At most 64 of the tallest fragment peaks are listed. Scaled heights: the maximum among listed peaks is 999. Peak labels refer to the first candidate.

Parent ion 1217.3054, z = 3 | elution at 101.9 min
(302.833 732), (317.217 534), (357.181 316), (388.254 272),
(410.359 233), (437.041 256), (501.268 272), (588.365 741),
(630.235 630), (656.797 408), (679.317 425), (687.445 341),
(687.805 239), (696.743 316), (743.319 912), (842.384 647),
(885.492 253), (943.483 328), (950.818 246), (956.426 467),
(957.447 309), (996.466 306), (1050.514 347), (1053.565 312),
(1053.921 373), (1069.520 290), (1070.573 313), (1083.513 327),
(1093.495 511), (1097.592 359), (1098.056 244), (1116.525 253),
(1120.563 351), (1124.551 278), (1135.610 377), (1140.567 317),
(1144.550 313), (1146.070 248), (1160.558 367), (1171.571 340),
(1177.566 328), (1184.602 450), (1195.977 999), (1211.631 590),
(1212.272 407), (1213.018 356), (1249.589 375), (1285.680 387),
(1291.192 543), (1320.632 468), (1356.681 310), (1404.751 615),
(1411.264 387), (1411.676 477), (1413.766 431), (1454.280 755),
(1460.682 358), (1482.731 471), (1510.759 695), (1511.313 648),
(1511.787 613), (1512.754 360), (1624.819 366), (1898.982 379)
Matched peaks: y3 +GLK (317.217), y4 +A (388.254), y6 +SL (588.365), y7 +V (687.445), y16(2+) (885.492), y19(2+) +LQE (1070.573), y23(2+) (1291.192), y25(2+) +NI (1404.751), y26(2+) +V (1454.280), b5 (630.235), b6 +L (743.319), b7 +V (842.384), b8 +N (956.426), b9 +I (1069.520), b11(2+) +QD (656.797), b12 +V (1411.676), b13 +V (1510.759), b6-CH4SO (679.317), a13 (1482.731), parent-CH4SO(3+) (1195.977), parent-NH3(3+) (1211.631)
Interpretation: VMDM(ox)HLVNIQDVVLQENLEKEDQILVSLAGLK (55%); or VM(ox)DMHLVNIQDVVLQENLEKEDQILVSLAGLK (35%)
Protein match: TBC1 domain family member 5 (Tbc1d5, Q80XQ2)
Residues: 636-667

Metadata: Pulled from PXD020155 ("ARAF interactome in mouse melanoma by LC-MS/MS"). The sample was obtained from Mus musculus. Experimental condition: strain: NRAS-mutated mouse melanoma cells; material: cultured melanoma cells; medium: HAM F-12 with 10% fetal bovine serum; extract: anti-ARAF immunoprecipitation, on-bead tryptic digest. Digest: trypsin. Instrument: Q Exactive HF-X, HCD.